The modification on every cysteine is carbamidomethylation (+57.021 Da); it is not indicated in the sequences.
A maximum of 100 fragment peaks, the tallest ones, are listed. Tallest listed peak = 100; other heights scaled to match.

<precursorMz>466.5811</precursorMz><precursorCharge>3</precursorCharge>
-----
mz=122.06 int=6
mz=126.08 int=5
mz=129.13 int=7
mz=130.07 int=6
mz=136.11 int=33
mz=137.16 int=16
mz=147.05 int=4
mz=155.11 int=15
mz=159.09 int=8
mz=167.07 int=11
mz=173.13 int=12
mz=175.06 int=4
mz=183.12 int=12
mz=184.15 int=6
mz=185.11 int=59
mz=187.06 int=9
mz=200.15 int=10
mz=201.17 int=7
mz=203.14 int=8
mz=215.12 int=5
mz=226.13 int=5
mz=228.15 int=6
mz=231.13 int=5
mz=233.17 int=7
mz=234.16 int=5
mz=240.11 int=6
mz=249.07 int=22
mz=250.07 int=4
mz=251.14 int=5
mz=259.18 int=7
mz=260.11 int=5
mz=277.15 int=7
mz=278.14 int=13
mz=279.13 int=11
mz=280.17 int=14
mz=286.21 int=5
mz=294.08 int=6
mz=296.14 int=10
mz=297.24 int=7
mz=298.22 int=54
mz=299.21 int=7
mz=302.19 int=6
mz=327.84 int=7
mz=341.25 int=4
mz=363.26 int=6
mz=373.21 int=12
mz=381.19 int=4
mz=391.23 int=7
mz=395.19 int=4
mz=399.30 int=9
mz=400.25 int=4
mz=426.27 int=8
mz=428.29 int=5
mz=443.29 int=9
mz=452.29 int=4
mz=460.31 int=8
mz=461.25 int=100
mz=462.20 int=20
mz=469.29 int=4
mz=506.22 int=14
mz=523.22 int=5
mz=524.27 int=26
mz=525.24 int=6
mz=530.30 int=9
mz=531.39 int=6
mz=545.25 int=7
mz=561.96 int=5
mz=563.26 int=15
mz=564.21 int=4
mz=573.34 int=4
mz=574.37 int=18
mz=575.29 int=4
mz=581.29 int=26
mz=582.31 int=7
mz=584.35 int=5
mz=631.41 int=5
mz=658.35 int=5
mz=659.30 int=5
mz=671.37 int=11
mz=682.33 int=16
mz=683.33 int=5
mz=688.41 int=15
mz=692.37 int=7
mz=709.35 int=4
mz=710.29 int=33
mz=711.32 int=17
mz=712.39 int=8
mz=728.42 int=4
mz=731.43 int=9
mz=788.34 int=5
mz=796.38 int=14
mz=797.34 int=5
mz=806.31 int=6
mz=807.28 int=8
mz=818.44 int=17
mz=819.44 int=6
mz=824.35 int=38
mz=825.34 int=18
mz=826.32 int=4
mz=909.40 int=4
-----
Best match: ER[Label:13C(6)15N(4)]LDGENIYIR[Label:13C(6)15N(4)] (prob. 99%)
Calculated mass: 1396.7214 Da | From protein: Protein 4.1 (EPB41, P11171) | Taxon: Homo sapiens | Stretches of unproven order: E1-R2, L3-D4
Explained peaks: 136.11 immonium Y | 167.07 y1-H2O+ | 185.11 y1+ | 278.14 b2-H2O+ | 280.17 y2-H2O+ | 296.14 b2+ | 298.22 y2+ | 391.23 b3-H2O+ | 443.29 y3-H2O+ | 461.25 y3+ | 462.20 y3+ isotope | 506.22 b4-H2O+ | 524.27 b4+ | 525.24 b4+ isotope | 563.26 b5-H2O+ | 574.37 y4+ | 575.29 y4+ isotope | 581.29 b5+ | 582.31 b5+ isotope | 671.37 y5-NH3+ | 688.41 y5+ | 692.37 b6-H2O+ | 710.29 b6+ | 711.32 b6+ isotope | 824.35 b7+ | 825.34 b7+ isotope

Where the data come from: The biological source of the sample is Homo sapiens. The instrument was Orbitrap Fusion. Low-resolution MS/MS; allow 0.5 m/z on fragment masses.